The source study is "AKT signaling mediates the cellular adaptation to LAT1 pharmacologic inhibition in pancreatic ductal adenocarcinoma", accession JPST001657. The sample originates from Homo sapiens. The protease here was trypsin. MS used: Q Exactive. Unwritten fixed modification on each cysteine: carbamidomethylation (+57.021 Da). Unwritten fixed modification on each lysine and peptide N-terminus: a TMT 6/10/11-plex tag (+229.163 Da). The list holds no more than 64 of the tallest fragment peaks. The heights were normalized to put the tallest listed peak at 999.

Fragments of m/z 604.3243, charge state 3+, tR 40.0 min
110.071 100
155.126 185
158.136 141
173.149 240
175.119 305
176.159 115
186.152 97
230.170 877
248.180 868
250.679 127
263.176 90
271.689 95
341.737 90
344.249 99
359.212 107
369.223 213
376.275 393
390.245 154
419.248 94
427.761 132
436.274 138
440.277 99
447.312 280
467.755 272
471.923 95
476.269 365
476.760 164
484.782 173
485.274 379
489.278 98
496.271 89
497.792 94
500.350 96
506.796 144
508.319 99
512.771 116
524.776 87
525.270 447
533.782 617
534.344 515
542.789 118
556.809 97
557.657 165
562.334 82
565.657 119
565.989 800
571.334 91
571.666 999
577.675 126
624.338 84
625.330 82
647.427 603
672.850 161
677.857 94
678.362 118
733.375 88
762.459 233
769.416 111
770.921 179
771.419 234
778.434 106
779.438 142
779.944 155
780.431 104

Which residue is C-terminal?
That is lysine (K).

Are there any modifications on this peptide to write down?
Yes, it bears phosphorylation on S5.

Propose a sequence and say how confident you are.
RRPAS[Phospho]GDDLSAK (confidence 99%)

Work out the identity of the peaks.
  571.666 precursor-H3PO4+++
  230.170 whole tag
  533.782 b8-H3PO4++
  647.427 y4+
  534.344 y3+
  376.275 y1+
  476.269 b7-H3PO4++
  447.312 y2+
  467.755 y7++
  762.459 y5+
  390.245 b5-H3PO4++
  271.689 b2++
  263.176 b2-NH3++

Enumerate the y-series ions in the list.
y1, y2, y3, y4, y5 and y7.